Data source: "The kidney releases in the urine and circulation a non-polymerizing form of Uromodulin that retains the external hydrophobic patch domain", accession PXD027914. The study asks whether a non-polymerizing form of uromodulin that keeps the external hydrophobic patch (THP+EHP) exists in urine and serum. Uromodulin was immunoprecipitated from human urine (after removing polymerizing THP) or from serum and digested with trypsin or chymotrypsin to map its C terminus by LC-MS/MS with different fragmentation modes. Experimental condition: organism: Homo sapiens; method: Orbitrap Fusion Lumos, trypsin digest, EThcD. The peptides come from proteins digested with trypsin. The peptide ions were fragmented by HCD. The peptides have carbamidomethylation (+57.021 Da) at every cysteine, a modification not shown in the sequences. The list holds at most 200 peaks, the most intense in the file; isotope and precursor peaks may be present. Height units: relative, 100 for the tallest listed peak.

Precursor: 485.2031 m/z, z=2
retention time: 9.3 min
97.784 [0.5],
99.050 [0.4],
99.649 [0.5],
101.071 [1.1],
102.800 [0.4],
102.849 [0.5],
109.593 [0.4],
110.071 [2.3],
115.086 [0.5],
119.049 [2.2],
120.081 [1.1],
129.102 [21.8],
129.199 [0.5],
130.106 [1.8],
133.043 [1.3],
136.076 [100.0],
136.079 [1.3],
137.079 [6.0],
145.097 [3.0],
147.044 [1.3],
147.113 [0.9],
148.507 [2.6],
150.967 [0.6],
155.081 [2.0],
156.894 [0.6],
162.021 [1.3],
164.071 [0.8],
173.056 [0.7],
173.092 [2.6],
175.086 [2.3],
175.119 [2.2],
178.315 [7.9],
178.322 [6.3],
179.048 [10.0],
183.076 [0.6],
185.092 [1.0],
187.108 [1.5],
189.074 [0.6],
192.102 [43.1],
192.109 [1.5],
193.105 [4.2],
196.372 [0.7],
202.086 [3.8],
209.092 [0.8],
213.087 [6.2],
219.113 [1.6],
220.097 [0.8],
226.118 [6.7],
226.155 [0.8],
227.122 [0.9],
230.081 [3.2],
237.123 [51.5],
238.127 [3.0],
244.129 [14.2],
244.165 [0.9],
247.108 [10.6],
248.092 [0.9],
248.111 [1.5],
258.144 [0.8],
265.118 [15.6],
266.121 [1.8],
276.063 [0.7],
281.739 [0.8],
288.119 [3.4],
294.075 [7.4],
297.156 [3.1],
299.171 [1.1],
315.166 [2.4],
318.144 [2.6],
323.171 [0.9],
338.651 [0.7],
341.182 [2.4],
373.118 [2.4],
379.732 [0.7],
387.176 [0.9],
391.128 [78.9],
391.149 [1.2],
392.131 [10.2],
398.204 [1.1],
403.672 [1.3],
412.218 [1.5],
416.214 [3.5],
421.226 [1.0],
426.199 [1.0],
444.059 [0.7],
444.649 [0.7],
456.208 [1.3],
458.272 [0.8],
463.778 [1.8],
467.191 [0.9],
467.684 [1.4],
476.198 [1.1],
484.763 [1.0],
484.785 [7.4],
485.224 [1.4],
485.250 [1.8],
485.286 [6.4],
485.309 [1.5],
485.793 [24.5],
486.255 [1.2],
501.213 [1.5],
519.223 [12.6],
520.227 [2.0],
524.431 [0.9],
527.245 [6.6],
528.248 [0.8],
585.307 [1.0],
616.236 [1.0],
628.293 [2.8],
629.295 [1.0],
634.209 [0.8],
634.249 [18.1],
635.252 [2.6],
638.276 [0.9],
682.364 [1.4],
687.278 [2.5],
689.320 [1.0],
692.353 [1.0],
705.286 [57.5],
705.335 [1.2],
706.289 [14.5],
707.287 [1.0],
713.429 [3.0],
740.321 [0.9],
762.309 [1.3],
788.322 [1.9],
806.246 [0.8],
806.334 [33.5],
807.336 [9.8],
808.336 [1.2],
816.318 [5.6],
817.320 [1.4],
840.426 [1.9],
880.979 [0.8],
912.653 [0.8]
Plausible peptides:
- YTADKPDC (near certain)
Modified residues: only the fixed ones
Formula: C40H60N10O16S
Calculated mass: 968.3909 Da
Precursor mass error: +0.7 ppm
Bonds covered: 7 of 7
Residues the ladder does not order: none
Annotation: 179.048: y1, 294.075: y2, 391.128: y3, 519.223: y4, 634.249: y5, 705.286: y6, 806.334: y7, 403.672: y7 2+, 265.118: b2, 276.063: y2-H2O, 373.118: y3-H2O, 501.213: y4-H2O, 616.236: y5-H2O, 687.278: y6-H2O, 788.322: y7-H2O, 247.108: b2-H2O, 318.144: b3-H2O, 387.176: b7-H2O 2+, 237.123: a2, 476.198: precursor-H2O 2+, 145.097: internal TA-CO, 155.081: internal TA-H2O, 173.092: internal TA, 185.092: internal PD-CO, 213.087: internal PD, 226.155: internal KP, 244.129: internal DK, 288.119: internal TAD, 315.166: internal ADK, 341.182: internal DKP, 412.218: internal ADKP, 416.214: internal TADK, 456.208: internal DKPD, 133.043: imm. C(cam), 136.076: imm. Y, 137.079: imm. Y iso1, 238.127: a2 iso1, 248.111: b2-H2O iso1, 266.121: b2 iso1, 392.131: y3 iso1, 520.227: y4 iso1, 635.252: y5 iso1, 706.289: y6 iso1, 707.287: y6 iso2, 807.336: y7 iso1, 808.336: y7 iso2